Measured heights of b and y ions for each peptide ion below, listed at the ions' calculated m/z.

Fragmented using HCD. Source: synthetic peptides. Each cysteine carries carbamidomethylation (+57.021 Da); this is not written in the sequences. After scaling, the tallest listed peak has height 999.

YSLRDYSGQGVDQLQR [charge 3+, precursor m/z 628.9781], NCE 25
175.119   110 = y1
251.103   60 = b2
303.178   150 = y2
330.177   50 = y5^2+
379.711   50 = y6^2+
408.222   80 = y7^2+
416.262   100 = y3
443.209   40 = b7^2+
472.251   60 = y8^2+
500.762   20 = y9^2+
535.749   210 = b9^2+
544.320   160 = y4
564.259   290 = b10^2+
613.794   90 = b11^2+
635.315   30 = b5
659.347   999 = y5
671.307   60 = b12^2+
735.336   20 = b13^2+
758.416   150 = y6
761.374   20 = y13^2+
791.878   20 = b14^2+
798.378   110 = b6
815.437   609 = y7
817.916   70 = y14^2+
861.432   90 = y15^2+
885.410   130 = b7
942.432   180 = b8
1000.517   20 = y9
1070.490   210 = b9
1127.512   210 = b10
1226.580   40 = b11

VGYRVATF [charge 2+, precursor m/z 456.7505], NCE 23
157.097   180 = b2
166.086   779 = y1
267.134   500 = y2
320.160   30 = b3
323.687   60 = b6^2+
338.171   20 = y3
374.211   150 = b7^2+
378.706   10 = y6^2+
407.216   10 = y7^2+
437.239   30 = y4
476.262   80 = b4
575.330   120 = b5
593.341   90 = y5
646.367   739 = b6
747.415   999 = b7
756.404   380 = y6
813.425   909 = y7

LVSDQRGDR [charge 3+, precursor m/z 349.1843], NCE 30
175.119   220 = y1
213.160   50 = b2
252.138   10 = y4^2+
316.167   999 = y5^2+
347.167   100 = y3
373.681   50 = y6^2+
417.197   819 = y7^2+
466.731   490 = y8^2+

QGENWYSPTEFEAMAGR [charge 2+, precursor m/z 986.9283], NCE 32
175.119   110 = y1
186.087   60 = b2
232.140   90 = y2
303.178   120 = y3
315.130   120 = b3
429.173   70 = b4
434.218   70 = y4
505.255   230 = y5
554.758   30 = y10^2+
615.252   50 = b5
634.298   80 = y6
778.315   40 = b6
781.366   190 = y7
910.409   70 = y8
1011.456   60 = y9
1108.509   879 = y10
1195.541   999 = y11
1358.604   559 = y12
1544.684   90 = y13
1658.727   60 = y14
1787.769   10 = y15

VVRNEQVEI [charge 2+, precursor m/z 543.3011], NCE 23
132.102   180 = y1
199.144   50 = b2
261.145   260 = y2
355.245   30 = b3
360.213   70 = y3
363.698   250 = b6^2+
413.233   280 = b7^2+
477.754   629 = b8^2+
598.331   50 = b5
726.389   490 = b6
825.458   999 = b7
887.458   70 = y7
954.500   480 = b8

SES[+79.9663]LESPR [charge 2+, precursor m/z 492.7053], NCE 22
175.119   40 = y1
217.082   919 = b2
272.172   270 = y2
359.204   729 = y3
384.080   150 = b3
384.668   20 = y6^2+
449.189   100 = y7^2+
488.246   899 = y4
497.164   20 = b4
601.330   300 = y5
626.207   110 = b5
713.239   30 = b6
768.329   999 = y6

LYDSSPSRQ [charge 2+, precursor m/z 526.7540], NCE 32
147.076   40 = y1
244.135   20 = y4^2+
277.155   110 = b2
390.210   20 = y3
392.182   70 = b3
487.262   320 = y4
574.294   160 = y5
661.326   509 = y6
776.353   999 = y7
939.417   250 = y8

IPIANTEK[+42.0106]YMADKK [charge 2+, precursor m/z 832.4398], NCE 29
147.113   30 = y1
211.144   340 = b2
275.208   240 = y2
324.228   80 = b3
390.235   30 = y3
395.265   110 = b4
461.272   70 = y4
509.308   70 = b5
592.312   30 = y5
635.311   40 = y10^2+
670.829   150 = y11^2+
727.371   80 = y12^2+
755.376   80 = y6
775.898   999 = y13^2+
925.481   80 = y7
1054.524   100 = y8
1072.567   30 = b9
1155.571   120 = y9
1203.608   20 = b10
1269.614   200 = y10
1340.651   350 = y11
1389.672   80 = b12
1453.736   180 = y12

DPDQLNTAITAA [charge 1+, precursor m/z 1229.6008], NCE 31
213.087   330 = b2
262.140   90 = y3
328.114   140 = b3
456.173   999 = b4
569.257   929 = b5
683.299   270 = b6
784.347   360 = b7
855.384   519 = b8

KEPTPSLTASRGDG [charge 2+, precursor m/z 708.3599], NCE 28
258.145   200 = b2
355.198   20 = b3
404.189   10 = y4
456.245   220 = b4
480.741   809 = y10^2+
491.221   60 = y5
531.265   110 = y11^2+
562.258   100 = y6
579.791   999 = y12^2+
584.820   30 = b11^2+
644.312   190 = y13^2+
663.306   250 = y7
670.844   160 = b13^2+
753.414   30 = b7
776.390   80 = y8
863.422   80 = y9
960.474   929 = y10
1061.522   100 = y11
1158.575   989 = y12
1287.618   100 = y13